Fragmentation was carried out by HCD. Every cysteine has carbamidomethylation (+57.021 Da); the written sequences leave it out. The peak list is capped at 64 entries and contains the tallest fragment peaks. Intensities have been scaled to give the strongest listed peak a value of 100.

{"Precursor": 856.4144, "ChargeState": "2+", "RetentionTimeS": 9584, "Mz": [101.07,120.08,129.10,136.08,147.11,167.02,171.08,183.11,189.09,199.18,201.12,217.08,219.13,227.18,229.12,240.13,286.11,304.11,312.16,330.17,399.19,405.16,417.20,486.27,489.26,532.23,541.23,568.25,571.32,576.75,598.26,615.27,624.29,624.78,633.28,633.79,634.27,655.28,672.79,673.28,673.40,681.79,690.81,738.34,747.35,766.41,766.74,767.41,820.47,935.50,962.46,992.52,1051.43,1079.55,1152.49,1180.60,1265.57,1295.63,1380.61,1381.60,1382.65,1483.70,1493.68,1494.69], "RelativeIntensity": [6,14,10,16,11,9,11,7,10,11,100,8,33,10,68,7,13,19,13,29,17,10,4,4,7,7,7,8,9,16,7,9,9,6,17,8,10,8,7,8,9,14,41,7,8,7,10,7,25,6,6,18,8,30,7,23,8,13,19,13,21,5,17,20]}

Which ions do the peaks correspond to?
120.08,immonium F
171.08,internal-TS-H2O
189.09,internal-TS
199.18,internal-LL-CO
201.12,a2+
217.08,internal-DT
219.13,y2+
227.18,internal-LL
229.12,b2+
286.11,internal-TSD-H2O
304.11,internal-TSD
312.16,b3-H2O+
330.17,b3+
399.19,b4-H2O+
405.16,internal-TSDT
417.20,b4+
489.26,internal-FRNA
532.23,b5+
598.26,b11++
615.27,b6-H2O+
633.28,b6+
655.28,b12++
673.40,y6+
681.79,b13-H2O++
690.81,b13++
738.34,b14-H2O++
747.35,b14++
820.47,y7+
935.50,y8+
992.52,y9+
1079.55,y10+
1180.60,y11+
1295.63,y12+
1380.61,b13+
1382.65,y13+
1483.70,y14+
1493.68,b14+
1494.69,b14+ iso1

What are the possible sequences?
DITSDTSGDFRNALLS, 0.99

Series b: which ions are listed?
b2, b3, b4, b5, b6, b11, b12, b13 and b14.

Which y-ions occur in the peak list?
y2, y6, y7, y8, y9, y10, y11, y12, y13 and y14.